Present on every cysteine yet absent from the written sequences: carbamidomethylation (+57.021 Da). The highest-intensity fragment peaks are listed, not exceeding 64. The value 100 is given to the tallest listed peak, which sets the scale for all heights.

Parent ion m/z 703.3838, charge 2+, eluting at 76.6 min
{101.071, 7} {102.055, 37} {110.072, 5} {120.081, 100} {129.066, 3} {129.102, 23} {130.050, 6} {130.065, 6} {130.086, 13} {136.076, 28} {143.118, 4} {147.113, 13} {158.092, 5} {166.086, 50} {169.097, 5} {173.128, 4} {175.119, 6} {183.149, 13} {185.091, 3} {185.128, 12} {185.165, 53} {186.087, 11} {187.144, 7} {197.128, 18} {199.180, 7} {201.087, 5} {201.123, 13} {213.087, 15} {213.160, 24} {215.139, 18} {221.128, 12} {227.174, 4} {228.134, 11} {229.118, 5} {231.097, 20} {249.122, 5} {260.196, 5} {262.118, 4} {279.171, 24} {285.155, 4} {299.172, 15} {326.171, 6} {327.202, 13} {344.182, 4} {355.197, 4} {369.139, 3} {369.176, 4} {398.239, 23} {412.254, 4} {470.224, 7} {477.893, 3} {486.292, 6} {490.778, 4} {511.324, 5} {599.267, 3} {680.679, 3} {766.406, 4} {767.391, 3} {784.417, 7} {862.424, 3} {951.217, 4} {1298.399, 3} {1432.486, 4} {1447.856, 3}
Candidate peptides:
1. LVNAIDSALTELF 99%
Calculated monoisotopic mass: 1404.7500 Da
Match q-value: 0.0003
From protein: Adenosylmethionine-8-amino-7-oxononanoate aminotransferase (bioA, B6ESC8)
Position in protein: 414-426
Order not fixed by the main ion series: L1-V2, D6-A8, L9-E11
Identified fragments: 102.055 imm. E | 120.081 imm. F | 158.092 internal NA-CO | 166.086 y1 | 185.128 internal AI | 185.165 a2 | 186.087 internal NA | 187.144 internal LT-CO | 197.128 internal LT-H2O | 201.123 internal ID-CO | 213.087 internal TE-H2O | 213.160 b2 | 215.139 internal LT | 229.118 internal ID | 231.097 internal TE | 279.171 y2 | 285.155 internal VNA | 299.172 internal NAI | 326.171 internal LTE-H2O | 327.202 b3 | 344.182 internal LTE | 398.239 b4 | 511.324 b5 | 766.406 b8-H2O | 767.391 b8-NH3 | 784.417 b8

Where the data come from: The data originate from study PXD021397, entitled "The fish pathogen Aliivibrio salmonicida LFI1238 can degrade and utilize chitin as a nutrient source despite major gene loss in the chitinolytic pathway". Taxon: Aliivibrio salmonicida LFI1238. Recorded for this sample: strain: LFI1238; medium: minimal medium with 1% beta-chitin as sole carbon source; time: mid-exponential phase. Protease: trypsin. Which instrument and fragmentation? Q Exactive and HCD.